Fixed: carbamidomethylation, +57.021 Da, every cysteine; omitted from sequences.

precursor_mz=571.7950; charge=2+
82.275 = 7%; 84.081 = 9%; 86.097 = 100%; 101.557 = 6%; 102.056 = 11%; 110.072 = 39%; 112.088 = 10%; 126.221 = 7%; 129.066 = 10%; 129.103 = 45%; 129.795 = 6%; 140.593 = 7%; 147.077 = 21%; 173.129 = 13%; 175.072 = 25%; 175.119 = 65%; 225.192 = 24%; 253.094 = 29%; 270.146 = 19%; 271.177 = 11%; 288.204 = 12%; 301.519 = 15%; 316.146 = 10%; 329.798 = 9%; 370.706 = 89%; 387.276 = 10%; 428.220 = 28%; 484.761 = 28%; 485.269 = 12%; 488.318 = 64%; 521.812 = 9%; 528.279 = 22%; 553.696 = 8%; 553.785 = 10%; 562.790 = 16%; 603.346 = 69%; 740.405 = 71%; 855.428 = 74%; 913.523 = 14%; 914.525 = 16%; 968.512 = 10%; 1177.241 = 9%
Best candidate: SSLDHDTVLR (confidence 99%)
Modifications: none
Explained intensity: 76%
Bond coverage: 9 of 9
Residues the ladder does not order: none
Ion assignments:
- 86.097: immonium L/I
- 110.072: immonium H
- 112.088: immonium R-NH3
- 147.077: a2
- 175.072: b2
- 175.119: y1
- 253.094: internal DH
- 270.146: b3-H2O
- 271.177: y2-NH3
- 288.204: y2
- 370.706: y6²⁺
- 387.276: y3
- 428.220: y7²⁺
- 484.761: y8²⁺
- 488.318: y4
- 528.279: y9²⁺
- 562.790: parent-H2O²⁺
- 603.346: y5
- 740.405: y6
- 855.428: y7
- 968.512: y8

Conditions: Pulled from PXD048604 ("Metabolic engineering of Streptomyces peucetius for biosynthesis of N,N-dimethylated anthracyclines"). Species of origin: Streptomyces peucetius subsp. caesius. Peptides were generated by digestion with trypsin. Recorded with HCD fragmentation (instrument: Q Exactive HF).